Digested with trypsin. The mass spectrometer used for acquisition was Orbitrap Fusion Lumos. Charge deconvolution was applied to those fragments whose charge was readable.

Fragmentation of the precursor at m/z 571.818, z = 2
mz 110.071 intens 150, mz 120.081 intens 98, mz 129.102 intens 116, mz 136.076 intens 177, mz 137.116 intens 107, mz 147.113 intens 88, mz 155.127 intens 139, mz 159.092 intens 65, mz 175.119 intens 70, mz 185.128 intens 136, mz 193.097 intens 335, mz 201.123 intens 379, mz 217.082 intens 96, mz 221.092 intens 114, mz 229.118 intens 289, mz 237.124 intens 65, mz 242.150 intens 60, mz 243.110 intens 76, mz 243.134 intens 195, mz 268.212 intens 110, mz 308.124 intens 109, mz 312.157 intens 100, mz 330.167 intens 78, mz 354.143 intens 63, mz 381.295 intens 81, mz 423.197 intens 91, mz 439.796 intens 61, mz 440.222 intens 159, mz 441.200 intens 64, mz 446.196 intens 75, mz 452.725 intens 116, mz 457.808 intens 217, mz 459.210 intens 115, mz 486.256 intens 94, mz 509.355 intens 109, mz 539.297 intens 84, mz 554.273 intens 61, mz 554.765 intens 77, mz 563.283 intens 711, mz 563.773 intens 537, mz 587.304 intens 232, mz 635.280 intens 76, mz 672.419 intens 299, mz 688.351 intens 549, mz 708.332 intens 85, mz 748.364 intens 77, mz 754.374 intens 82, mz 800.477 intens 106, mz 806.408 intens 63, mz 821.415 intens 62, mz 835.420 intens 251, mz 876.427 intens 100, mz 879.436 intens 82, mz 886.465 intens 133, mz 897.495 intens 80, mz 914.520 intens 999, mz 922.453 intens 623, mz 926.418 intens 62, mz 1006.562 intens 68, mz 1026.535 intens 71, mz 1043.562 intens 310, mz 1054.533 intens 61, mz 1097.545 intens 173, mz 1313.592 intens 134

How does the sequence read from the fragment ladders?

Precursor at m/z 571.818 and 2+, hence neutral mass 1141.621 Da.

Stepping through the y ions from the C-terminus, beginning from water plus a proton (19.018):
y1 155.127: +136.109 = K(+8.01)
y2 268.212: +113.085 = L/I
y3 381.295: +113.083 = L/I
y4 509.355: +128.060 = Q
y5 672.419: +163.064 = Y
y6 800.477: +128.058 = Q
y7 914.520: +114.043 = N
y8 1043.562: +129.042 = E
Subtracting the last y ion from MH+: 99.07 = V

The peptide in the match is VENQYQLLK(+8), at 1141.622 Da by calculation. The masses do not tell L from I, so that choice is not read from the ladders.

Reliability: firm
Explained peaks: imm. Y = 136.076, y1-18 = 137.116, y1 = 155.127, a2 = 201.123, b2 = 229.118, y2 = 268.212, y3 = 381.295, y4 = 509.355, y5 = 672.419, y6 = 800.477, y7-17 = 897.495, y7 = 914.520, y8-17 = 1026.535, y8 = 1043.562